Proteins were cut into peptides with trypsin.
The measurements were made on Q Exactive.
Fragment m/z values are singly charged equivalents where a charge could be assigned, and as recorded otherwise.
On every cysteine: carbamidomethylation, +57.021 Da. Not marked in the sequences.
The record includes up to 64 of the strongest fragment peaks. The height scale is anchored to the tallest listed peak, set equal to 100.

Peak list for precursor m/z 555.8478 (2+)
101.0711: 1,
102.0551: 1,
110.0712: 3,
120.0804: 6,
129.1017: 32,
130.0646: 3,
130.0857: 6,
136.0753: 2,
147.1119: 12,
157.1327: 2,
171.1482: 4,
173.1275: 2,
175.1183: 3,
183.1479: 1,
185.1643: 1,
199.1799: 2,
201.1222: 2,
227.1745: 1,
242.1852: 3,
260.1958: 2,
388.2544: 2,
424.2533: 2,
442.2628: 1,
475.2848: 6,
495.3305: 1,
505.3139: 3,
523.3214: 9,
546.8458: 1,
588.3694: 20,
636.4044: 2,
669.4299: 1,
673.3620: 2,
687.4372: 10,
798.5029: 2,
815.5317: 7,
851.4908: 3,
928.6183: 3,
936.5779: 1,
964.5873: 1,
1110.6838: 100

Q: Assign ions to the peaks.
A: y1 = 147.1119 | y2 = 260.1958 | y4 = 388.2544 | y5 = 475.2848 | y6 = 588.3694 | y7 = 687.4372 | y8 = 815.5317 | y9 = 928.6183 | b4 = 424.2533 | b5 = 523.3214 | b6 = 636.4044 | b9 = 851.4908 | b10 = 964.5873 | y1-H2O = 129.1017 | y1-NH3 = 130.0857 | y2-H2O = 242.1852 | y7-H2O = 669.4299 | y8-NH3 = 798.5029 | b5-H2O = 505.3139 | a5 = 495.3305 | a10 = 936.5779 | precursor-H2O++ = 546.8458 | precursor = 1110.6838 | immonium Q = 101.0711

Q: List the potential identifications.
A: [Gln->pyro-Glu]-QALKVLSGALK 99%

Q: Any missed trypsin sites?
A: Count: 1. Location: after K4.

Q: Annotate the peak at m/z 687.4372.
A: m/z: 687.4372 | Ion: y7 | Description: the last 7 residues (VLSGALK), charge 1+